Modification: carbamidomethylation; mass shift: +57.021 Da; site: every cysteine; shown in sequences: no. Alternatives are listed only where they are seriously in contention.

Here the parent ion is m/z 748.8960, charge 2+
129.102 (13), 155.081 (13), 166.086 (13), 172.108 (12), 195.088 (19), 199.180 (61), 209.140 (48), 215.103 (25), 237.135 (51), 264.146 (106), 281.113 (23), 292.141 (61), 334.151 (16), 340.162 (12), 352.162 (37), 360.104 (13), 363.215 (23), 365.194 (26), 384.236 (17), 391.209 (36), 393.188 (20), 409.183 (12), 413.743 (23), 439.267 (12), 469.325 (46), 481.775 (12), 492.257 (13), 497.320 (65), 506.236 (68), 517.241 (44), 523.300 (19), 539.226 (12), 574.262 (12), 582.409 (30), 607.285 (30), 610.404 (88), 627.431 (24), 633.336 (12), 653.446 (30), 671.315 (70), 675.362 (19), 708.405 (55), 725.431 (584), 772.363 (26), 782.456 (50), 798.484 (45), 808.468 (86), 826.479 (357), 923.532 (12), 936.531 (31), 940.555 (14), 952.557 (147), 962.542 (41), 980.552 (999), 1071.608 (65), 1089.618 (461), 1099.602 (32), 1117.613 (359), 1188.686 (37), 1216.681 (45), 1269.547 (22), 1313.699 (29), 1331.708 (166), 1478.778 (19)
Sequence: RINLIDTPGHVDF
Match confidence: 0.99
Calculated mass: 1495.7783 Da | Precursor error: -0.6 ppm | Intensity explained: 87% | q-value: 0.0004 | Protein match: Mitochondrial elongation factor G2 (fusm-2, Q95Y73) | Measured neutral mass: 1495.777 Da | Termini: one end was not made by the enzyme
Fragment matches: 166.086: y1, 281.113: y2, 517.241: y4, 574.262: y5, 671.315: y6, 772.363: y7, 384.236: b3, 497.320: b4, 610.404: b5, 725.431: b6, 363.215: b6++, 826.479: b7, 413.743: b7++, 923.532: b8, 980.552: b9, 1117.613: b10, 1216.681: b11, 1331.708: b12, 708.405: b6-NH3, 808.468: b7-H2O, 962.542: b9-H2O, 481.775: b9-H2O++, 1099.602: b10-H2O, 1313.699: b12-H2O, 469.325: a4, 582.409: a5, 798.484: a7, 952.557: a9, 1089.618: a10, 1188.686: a11, 155.081: int PG, 195.088: int GH, 209.140: int HV-CO, 215.103: int VD, 237.135: int HV, 292.141: int PGH, 352.162: int HVD, 391.209: int PGHV, 393.188: int TPGH, 409.183: int GHVD, 506.236: int PGHVD

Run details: Biological source: Caenorhabditis elegans. Experimental condition: strain: syp-4::ha(ie29); gfp::cosa-1(meIs8); genotype: HA-tagged SYP-4, GFP-tagged COSA-1; material: meiotic nuclei from germline; time: young adult (48 hours after L1); medium: peptone-enriched nematode growth medium with E. coli OP50; treatment: bait: anti-HA antibody (SYP-4::HA); extract: anti-HA immunoprecipitation, in-gel digestion. The proteins had been digested by chymotrypsin.